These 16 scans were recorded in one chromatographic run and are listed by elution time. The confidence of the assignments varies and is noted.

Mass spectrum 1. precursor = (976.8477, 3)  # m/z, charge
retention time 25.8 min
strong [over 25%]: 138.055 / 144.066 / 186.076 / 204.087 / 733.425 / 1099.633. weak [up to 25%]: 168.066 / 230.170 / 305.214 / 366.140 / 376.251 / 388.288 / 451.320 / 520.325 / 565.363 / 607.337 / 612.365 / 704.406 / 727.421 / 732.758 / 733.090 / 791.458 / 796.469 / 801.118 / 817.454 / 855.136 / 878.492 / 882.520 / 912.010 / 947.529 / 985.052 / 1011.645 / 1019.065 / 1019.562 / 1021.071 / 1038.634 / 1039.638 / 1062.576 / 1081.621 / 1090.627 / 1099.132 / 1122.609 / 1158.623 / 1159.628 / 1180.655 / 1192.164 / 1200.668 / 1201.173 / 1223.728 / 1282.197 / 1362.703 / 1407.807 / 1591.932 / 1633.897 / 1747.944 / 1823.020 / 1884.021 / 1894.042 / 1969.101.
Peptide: [TMTpro]-ASGSK[TMTpro]PSPSPENK[TMTpro] with O-linked sugar of composition HexNAc2Hex2 (+730.264 Da); the site is not settled
How sure: 90%
Peak identities: HexNAc fragment oxonium 138.055, HexNAc fragment oxonium 144.066, HexNAc-2H2O oxonium 168.066, HexNAc-H2O oxonium 186.076, HexNAc oxonium 204.087, intact tag 305.214, HexHexNAc oxonium 366.140, b1 376.251, y1 451.320, b5^2 520.325, y2 565.363, b4 607.337, b7^2 612.365, b9^2 704.406, Y0^3 733.425, y4 791.458, y9^2 796.469, Y1^3 801.118, b11^2 817.454, y5 878.492, y12^2 912.010, a5 1011.645, b5 1039.638, y7 1062.576, Y0^2 1099.633, y8 1159.628, Y1^2 1201.173, b7 1223.728, b9 1407.807, y9 1591.932, b11 1633.897, b12 1747.944, y12 1823.020

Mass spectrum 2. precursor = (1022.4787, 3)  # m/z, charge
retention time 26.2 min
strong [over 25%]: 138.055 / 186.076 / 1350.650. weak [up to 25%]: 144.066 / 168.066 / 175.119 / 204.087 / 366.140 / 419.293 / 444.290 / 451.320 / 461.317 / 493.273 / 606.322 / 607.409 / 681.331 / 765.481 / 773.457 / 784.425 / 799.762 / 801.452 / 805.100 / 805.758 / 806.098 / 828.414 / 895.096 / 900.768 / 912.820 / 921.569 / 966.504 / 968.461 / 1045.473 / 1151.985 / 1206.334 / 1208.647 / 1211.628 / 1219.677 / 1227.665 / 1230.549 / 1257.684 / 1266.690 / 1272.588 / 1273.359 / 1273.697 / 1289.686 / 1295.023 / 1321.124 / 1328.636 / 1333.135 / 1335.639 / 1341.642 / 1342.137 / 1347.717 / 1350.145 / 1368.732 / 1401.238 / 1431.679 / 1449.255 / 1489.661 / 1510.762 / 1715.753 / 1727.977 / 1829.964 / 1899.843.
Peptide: unknown

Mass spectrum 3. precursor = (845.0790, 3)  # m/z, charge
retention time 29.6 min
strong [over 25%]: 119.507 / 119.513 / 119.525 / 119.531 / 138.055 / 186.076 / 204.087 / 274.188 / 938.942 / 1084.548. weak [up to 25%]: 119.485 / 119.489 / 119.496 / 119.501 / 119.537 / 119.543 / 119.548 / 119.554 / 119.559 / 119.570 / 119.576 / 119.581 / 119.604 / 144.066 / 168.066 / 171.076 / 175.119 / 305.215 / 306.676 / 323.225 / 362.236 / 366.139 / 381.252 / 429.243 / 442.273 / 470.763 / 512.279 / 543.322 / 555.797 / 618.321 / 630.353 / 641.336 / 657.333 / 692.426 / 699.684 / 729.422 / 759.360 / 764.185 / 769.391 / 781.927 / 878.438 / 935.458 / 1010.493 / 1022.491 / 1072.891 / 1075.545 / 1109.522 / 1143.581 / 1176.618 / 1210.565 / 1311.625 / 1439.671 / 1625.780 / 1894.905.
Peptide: [TMTpro]-HTSVQTTSSGSGPFTDVR with O-linked sugar of composition HexNAc1Hex1 (+365.132 Da) (unlocalised)
How sure: 90%
Peak identities: HexNAc fragment oxonium 138.055, HexNAc fragment oxonium 144.066, HexNAc-2H2O oxonium 168.066, y1 175.119, HexNAc-H2O oxonium 186.076, HexNAc oxonium 204.087, y2 274.188, intact tag 305.215, b3-18^2 306.676, HexHexNAc oxonium 366.139, b5^2 429.243, b1 442.273, b6-18^2 470.763, b2 543.322, b3 630.353, b4 729.422, y8 878.438, y9 935.458, y10 1022.491, Y0^2 1084.548, y11 1109.522, y12 1210.565, y13 1311.625, y14 1439.671, y16 1625.780, b16 1894.905

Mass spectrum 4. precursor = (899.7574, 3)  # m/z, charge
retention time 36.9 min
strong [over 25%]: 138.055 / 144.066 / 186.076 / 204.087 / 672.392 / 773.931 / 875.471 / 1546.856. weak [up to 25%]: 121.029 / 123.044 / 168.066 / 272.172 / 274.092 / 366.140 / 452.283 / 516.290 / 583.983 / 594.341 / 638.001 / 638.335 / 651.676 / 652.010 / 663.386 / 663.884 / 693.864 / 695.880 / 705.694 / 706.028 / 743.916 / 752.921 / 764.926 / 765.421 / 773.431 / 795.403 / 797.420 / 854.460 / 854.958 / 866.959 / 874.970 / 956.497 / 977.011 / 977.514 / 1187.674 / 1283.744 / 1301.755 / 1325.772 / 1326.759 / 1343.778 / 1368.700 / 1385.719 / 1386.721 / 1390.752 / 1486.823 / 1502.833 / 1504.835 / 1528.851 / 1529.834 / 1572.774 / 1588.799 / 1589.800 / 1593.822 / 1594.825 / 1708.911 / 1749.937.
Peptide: unassigned

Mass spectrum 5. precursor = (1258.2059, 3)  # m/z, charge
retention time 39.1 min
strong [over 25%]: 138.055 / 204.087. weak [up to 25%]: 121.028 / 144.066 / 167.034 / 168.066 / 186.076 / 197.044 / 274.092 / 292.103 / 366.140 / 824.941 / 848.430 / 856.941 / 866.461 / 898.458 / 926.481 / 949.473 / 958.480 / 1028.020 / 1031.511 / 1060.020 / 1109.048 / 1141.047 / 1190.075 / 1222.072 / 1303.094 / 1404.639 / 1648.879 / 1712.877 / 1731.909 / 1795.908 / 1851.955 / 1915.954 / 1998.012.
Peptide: no peptide assigned

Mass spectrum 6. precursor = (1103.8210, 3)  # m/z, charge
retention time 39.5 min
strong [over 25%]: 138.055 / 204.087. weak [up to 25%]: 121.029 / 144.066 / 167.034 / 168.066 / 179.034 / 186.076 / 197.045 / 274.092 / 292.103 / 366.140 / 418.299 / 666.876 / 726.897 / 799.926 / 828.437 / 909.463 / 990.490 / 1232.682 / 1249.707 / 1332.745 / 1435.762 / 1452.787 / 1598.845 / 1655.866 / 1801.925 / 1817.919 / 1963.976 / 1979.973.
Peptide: unidentified

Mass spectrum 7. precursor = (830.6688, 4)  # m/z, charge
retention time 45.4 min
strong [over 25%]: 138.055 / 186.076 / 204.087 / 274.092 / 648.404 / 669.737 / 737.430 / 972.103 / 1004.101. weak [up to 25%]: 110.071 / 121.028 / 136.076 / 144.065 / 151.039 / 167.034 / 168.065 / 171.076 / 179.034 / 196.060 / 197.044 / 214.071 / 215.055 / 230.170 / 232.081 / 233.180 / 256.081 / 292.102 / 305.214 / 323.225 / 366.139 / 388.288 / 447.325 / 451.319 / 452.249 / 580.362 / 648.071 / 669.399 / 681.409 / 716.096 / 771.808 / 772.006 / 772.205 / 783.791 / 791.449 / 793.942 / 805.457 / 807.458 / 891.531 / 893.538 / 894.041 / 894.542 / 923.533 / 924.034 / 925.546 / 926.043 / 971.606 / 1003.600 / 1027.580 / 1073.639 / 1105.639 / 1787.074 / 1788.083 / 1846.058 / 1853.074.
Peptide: [TMTpro]-M[Oxidation]ILESK[TMTpro]TEK[TMTpro] with O-linked sugar of composition HexNAc2Hex2NeuAc2 (+1312.455 Da); the site is not settled
How sure: 90%
Peak identities: HexNAc fragment oxonium 138.055, HexNAc fragment oxonium 144.065, HexNAc-2H2O oxonium 168.065, HexNAc-H2O oxonium 186.076, HexNAc oxonium 204.087, NeuAc-H2O oxonium 274.092, NeuAc oxonium 292.102, intact tag 305.214, HexHexNAc oxonium 366.139, y1 451.319, b1 452.249, y2 580.362, Y0^3 669.737, y3 681.409, Y1^3 737.430, b4 807.458, Y0^2 1004.101, Y1^2 1105.639

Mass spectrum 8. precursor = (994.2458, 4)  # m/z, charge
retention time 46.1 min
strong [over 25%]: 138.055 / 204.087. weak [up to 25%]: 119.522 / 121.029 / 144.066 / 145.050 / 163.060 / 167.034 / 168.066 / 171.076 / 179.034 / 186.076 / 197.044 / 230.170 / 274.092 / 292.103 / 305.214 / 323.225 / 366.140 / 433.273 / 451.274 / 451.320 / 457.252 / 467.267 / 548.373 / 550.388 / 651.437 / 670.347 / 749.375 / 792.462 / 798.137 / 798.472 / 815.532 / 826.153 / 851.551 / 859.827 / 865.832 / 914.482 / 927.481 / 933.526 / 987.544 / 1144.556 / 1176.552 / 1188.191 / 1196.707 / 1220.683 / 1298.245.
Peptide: [TMTpro]-SQNDK[TMTpro]FNVSLTVK[TMTpro], glycosylated (about 1582 Da of glycan, composition uncertain)
How sure: 90%
Peak identities: HexNAc fragment oxonium 138.055, HexNAc fragment oxonium 144.066, HexNAc-2H2O oxonium 168.066, HexNAc-H2O oxonium 186.076, HexNAc oxonium 204.087, intact tag 305.214, HexHexNAc oxonium 366.140, y1 451.320, y2 550.388, y3 651.437, b4 749.375, Y0^3 798.137, Y0^3 13C 798.472, y5 851.551, Y1^3 865.832, Y2^3 933.526, Y3^3 987.544, Y0^2 1196.707, Y1^2 1298.245

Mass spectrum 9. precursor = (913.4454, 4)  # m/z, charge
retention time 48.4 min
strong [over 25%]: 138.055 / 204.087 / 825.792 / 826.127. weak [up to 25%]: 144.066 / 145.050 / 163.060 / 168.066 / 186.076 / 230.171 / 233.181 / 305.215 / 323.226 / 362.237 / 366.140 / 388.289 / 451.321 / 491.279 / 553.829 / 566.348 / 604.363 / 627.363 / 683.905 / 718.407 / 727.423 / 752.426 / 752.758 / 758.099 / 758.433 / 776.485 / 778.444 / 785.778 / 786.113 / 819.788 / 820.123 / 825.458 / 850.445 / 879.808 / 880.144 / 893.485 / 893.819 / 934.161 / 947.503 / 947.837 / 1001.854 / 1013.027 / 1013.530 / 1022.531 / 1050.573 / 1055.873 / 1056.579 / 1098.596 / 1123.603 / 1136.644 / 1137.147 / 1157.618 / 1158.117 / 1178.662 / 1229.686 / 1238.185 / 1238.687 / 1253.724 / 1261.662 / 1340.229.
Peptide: [TMTpro]-GELN[Glycan:HexNAc2Hex6]TSIFSSRPIDK[TMTpro]
How sure: 90%
Order taken from the database: S9-R11, P12-I13
Peak identities: HexNAc fragment oxonium 138.055, HexNAc fragment oxonium 144.066, HexNAc-2H2O oxonium 168.066, HexNAc-H2O oxonium 186.076, HexNAc oxonium 204.087, intact tag 305.215, b1 362.237, HexHexNAc oxonium 366.140, y1 451.321, b2 491.279, y7^2 553.829, y2 566.348, b3 604.363, y8^2 627.363, y9^2 683.905, b4 718.407, y10^2 727.423, Y0^3 758.099, Y0^3 13C 758.433, y4 776.485, Y1^3 825.792, Y1^3 13C 826.127, Y2^3 893.485, Y0^2 1136.644, Y0^2 13C 1137.147, Y1^2 1238.185, Y1^2 13C 1238.687, y8 1253.724

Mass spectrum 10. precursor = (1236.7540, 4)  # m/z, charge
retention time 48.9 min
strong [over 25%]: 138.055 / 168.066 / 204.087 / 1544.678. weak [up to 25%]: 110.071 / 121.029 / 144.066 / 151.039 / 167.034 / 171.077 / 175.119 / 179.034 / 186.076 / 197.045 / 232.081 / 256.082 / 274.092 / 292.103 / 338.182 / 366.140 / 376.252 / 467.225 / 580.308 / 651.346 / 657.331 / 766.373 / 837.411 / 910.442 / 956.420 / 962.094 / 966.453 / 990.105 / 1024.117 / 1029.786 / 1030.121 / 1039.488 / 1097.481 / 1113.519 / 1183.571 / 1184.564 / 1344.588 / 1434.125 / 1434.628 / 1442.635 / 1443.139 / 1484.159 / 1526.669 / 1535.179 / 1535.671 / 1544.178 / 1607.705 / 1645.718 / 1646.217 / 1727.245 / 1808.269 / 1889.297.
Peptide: [TMTpro]-AC[Carbamidomethyl]TEAEFAC[Carbamidomethyl]HSYNEC[Carbamidomethyl]VALEYR, glycosylated (about 2060 Da of glycan, composition uncertain)
How sure: 90%
Peak identities: immonium H 110.071, HexNAc fragment oxonium 138.055, HexNAc fragment oxonium 144.066, HexNAc-2H2O oxonium 168.066, y1 175.119, HexNAc-H2O oxonium 186.076, HexNAc oxonium 204.087, NeuAc-H2O oxonium 274.092, NeuAc oxonium 292.103, y2 338.182, HexHexNAc oxonium 366.140, b1 376.252, y3 467.225, y4 580.308, y5 651.346, b4 766.373, b5 837.411, y7 910.442, Y0^3 962.094, b6 966.453, Y1^3 1029.786, Y1^3 13C 1030.121, y8 1039.488, Y2^3 1097.481, b7 1113.519, b8 1184.564, b9 1344.588, Y0^2 1442.635, Y0^2 13C 1443.139, Y1^2 1544.178, Y1^2 13C 1544.678, Y2^2 1645.718, Y2^2 13C 1646.217

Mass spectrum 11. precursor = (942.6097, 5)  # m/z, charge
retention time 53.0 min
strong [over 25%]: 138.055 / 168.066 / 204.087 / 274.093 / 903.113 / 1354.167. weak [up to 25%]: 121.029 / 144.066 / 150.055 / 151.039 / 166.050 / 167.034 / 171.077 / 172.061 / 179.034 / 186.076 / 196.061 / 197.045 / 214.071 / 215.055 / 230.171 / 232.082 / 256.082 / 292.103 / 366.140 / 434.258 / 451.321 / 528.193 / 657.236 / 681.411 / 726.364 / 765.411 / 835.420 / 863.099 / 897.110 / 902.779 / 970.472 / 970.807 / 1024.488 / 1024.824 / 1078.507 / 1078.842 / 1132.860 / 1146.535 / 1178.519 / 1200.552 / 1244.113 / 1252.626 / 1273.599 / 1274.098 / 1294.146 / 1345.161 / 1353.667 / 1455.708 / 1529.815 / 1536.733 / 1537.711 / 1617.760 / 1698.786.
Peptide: [TMTpro]-EYESYSDFERN[Glycan:HexNAc4Hex5NeuAc2]VTEK[TMTpro]
How sure: 90%
Order taken from the database: Y2-E3, S4-D7, F8-V12, T13-E14
Peak identities: HexNAc fragment oxonium 138.055, HexNAc fragment oxonium 144.066, HexNAc-2H2O oxonium 168.066, HexNAc-H2O oxonium 186.076, HexNAc oxonium 204.087, NeuAc-H2O oxonium 274.093, NeuAc oxonium 292.103, HexHexNAc oxonium 366.140, b1 434.258, y1 451.321, Hex2HexNAc oxonium 528.193, HexHexNAcNeuAc oxonium 657.236, y3 681.411, b3 726.364, Y0^3 835.420, Y1^3 903.113, Y2^3 970.807, Y3^3 1024.824, Y4^3 1078.842, Y5^3 1132.860, b7 1178.519, Y0^2 1252.626, Y1^2 1354.167, Y2^2 1455.708, Y3^2 1536.733, Y4^2 1617.760, Y5^2 1698.786

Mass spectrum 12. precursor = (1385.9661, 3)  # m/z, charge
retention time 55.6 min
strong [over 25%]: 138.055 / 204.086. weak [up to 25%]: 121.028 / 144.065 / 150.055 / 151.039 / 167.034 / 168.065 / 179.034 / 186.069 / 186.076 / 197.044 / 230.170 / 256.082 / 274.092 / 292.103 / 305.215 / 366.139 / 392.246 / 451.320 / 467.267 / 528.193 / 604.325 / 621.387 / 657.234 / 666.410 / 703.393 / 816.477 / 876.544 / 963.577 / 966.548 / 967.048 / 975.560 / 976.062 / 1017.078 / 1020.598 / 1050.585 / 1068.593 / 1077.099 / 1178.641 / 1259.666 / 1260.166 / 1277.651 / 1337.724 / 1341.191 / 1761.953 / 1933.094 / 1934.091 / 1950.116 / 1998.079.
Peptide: [TMTpro]-SPDVIN[Glycan:HexNAc4Hex5NeuAc2]GSPISQK[TMTpro] isolated at M+1
How sure: 90%
Order taken from the database: P2-D3, P9-I10, S11-Q12
Peak identities: HexNAc fragment oxonium 138.055, HexNAc fragment oxonium 144.065, HexNAc-2H2O oxonium 168.065, HexNAc-H2O oxonium 186.076, HexNAc oxonium 204.086, NeuAc-H2O oxonium 274.092, NeuAc oxonium 292.103, intact tag 305.215, HexHexNAc oxonium 366.139, b1 392.246, y1 451.320, Hex2HexNAc oxonium 528.193, b3 604.325, HexHexNAcNeuAc oxonium 657.234, y3 666.410, b4 703.393, b5 816.477, y5 876.544, y6 963.577, Y0^2 975.560, Y0^2 13C 976.062, y7 1020.598, Y1^2 1077.099, Y2^2 1178.641, Y3^2 1259.666, Y3^2 13C 1260.166, Y0 1950.116

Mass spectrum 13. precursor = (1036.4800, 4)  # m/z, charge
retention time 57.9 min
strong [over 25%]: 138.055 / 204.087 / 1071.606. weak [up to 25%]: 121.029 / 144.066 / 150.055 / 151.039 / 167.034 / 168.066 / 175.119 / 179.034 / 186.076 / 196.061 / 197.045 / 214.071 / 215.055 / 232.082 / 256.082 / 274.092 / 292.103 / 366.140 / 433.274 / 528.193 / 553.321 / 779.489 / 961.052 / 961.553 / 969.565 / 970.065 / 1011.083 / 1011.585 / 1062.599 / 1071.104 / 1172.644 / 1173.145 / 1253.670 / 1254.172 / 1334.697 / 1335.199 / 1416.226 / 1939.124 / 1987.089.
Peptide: [TMTpro]-QGGVN[Glycan:HexNAc4Hex5NeuAc2]ATQVLIQHLR
How sure: 90%
Order taken from the database: G2-V9, Q12-L14
Peak identities: HexNAc fragment oxonium 138.055, HexNAc fragment oxonium 144.066, HexNAc-2H2O oxonium 168.066, y1 175.119, HexNAc-H2O oxonium 186.076, HexNAc oxonium 204.087, NeuAc-H2O oxonium 274.092, NeuAc oxonium 292.103, HexHexNAc oxonium 366.140, b1 433.274, Hex2HexNAc oxonium 528.193, y4 553.321, y6 779.489, Y0^2 969.565, Y0^2 13C 970.065, Y1^2 1071.104, Y1^2 13C 1071.606, Y2^2 1172.644, Y2^2 13C 1173.145, Y3^2 1253.670, Y3^2 13C 1254.172, Y4^2 1334.697

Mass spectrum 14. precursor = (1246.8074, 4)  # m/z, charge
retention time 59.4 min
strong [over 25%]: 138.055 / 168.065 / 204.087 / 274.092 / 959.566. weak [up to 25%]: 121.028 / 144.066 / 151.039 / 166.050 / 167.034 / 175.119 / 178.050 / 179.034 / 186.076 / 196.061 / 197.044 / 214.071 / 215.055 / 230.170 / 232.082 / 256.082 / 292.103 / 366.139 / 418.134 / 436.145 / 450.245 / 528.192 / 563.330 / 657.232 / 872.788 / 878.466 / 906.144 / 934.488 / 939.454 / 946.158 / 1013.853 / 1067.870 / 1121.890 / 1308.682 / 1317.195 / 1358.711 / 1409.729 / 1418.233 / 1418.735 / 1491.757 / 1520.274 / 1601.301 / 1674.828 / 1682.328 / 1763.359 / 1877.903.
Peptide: [TMTpro]-SSC[Carbamidomethyl]GK[TMTpro]EN[Glycan:HexNAc4Hex5Fuc1NeuAc2]TSDPSLVIAFGR
How sure: 90%
Order taken from the database: S1-D10, P11-V14, A16-G18
Peak identities: HexNAc fragment oxonium 138.055, HexNAc fragment oxonium 144.066, HexNAc-2H2O oxonium 168.065, y1 175.119, HexNAc-H2O oxonium 186.076, HexNAc oxonium 204.087, NeuAc-H2O oxonium 274.092, NeuAc oxonium 292.103, HexHexNAc oxonium 366.139, y4 450.245, Hex2HexNAc oxonium 528.192, y5 563.330, HexHexNAcNeuAc oxonium 657.232, Y0^3 878.466, Y1^3 946.158, y9 959.566, Y2^3 1013.853, Y3^3 1067.870, Y4^3 1121.890, Y0^2 1317.195, y13-18 1358.711, Y1^2 1418.735, Y1+Fuc^2 1491.757, Y2^2 1520.274, Y3^2 1601.301, b10 1674.828, Y4^2 1682.328, Y5^2 1763.359

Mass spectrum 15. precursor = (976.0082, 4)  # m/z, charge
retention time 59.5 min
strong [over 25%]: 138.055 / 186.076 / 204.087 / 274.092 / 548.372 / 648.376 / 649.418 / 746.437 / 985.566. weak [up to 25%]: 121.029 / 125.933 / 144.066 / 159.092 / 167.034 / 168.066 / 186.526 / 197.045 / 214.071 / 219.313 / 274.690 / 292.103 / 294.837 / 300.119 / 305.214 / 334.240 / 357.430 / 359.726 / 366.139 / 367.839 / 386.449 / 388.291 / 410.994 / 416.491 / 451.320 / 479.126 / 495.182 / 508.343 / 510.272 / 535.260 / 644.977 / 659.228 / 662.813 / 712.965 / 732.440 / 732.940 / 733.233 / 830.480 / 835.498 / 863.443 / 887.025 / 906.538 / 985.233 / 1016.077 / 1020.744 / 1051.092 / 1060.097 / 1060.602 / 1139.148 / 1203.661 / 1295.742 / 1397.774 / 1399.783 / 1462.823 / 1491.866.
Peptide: [TMTpro]-EQTAEK[TMTpro]PVPALSSTAWTPK[TMTpro], carrying O-linked sugar of composition HexNAc1Hex1NeuAc2 (+947.323 Da) at an undetermined site
How sure: 90%
Peak identities: HexNAc fragment oxonium 138.055, HexNAc fragment oxonium 144.066, immonium W 159.092, HexNAc-2H2O oxonium 168.066, HexNAc-H2O oxonium 186.076, HexNAc oxonium 204.087, NeuAc-H2O oxonium 274.092, y2^2 274.690, NeuAc oxonium 292.103, intact tag 305.214, HexHexNAc oxonium 366.139, y1 451.320, y2 548.372, b6^2 648.376, y3 649.418, b8^2 746.437, b10^2 830.480, y4 835.498, b5 863.443, b11^2 887.025, y5 906.538, Y0^3 985.233, b15-18^2 1051.092, b15^2 1060.097, b15^2 13C 1060.602, b17^2 1203.661, b6 1295.742, y11 1462.823, b8 1491.866

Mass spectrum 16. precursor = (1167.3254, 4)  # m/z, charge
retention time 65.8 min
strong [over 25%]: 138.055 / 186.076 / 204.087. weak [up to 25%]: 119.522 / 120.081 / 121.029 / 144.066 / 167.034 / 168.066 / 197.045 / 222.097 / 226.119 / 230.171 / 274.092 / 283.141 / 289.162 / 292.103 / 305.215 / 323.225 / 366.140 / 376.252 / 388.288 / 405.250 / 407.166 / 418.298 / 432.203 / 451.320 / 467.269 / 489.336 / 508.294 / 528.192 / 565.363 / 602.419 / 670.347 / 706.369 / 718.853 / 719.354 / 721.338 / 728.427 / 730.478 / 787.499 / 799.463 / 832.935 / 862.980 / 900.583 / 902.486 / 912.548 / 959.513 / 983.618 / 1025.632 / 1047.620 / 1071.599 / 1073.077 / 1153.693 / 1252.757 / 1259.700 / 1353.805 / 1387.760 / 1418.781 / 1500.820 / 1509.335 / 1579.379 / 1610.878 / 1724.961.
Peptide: [TMTpro]-AIIQGLM[Oxidation]PDQNYTVQIIAYNK[TMTpro] plus an N-glycan near 1648 Da; its composition is open, taking the precursor as the M+1 isotope peak
How sure: 90%
Peak identities: HexNAc fragment oxonium 138.055, HexNAc fragment oxonium 144.066, HexNAc-2H2O oxonium 168.066, HexNAc-H2O oxonium 186.076, HexNAc oxonium 204.087, intact tag 305.215, HexHexNAc oxonium 366.140, b1 376.252, y1 451.320, b2 489.336, Hex2HexNAc oxonium 528.192, y2 565.363, b3 602.419, y3 728.427, b4 730.478, b5 787.499, y4 799.463, b6 900.583, y5 912.548, b7-64 983.618, y6 1025.632, b7 1047.620, y7 1153.693, y8 1252.757, b9 1259.700, y9 1353.805, b10 1387.760, Y0^2 1509.335, Y1^2 1610.878

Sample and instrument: Sample: Homo sapiens. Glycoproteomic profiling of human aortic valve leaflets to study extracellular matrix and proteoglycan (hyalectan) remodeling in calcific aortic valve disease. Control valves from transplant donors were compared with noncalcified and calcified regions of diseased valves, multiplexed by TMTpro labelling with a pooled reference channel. Conditions of this sample: material: aortic valve leaflet; extract: guanidine HCl extract, glycopeptide enriched (HILIC-Z); multiplexed groups: control valve, noncalcified and calcified regions of diseased valve, pooled reference. For digestion, trypsin was used. The instrument in this experiment was Orbitrap Ascend; ions were fragmented by HCD.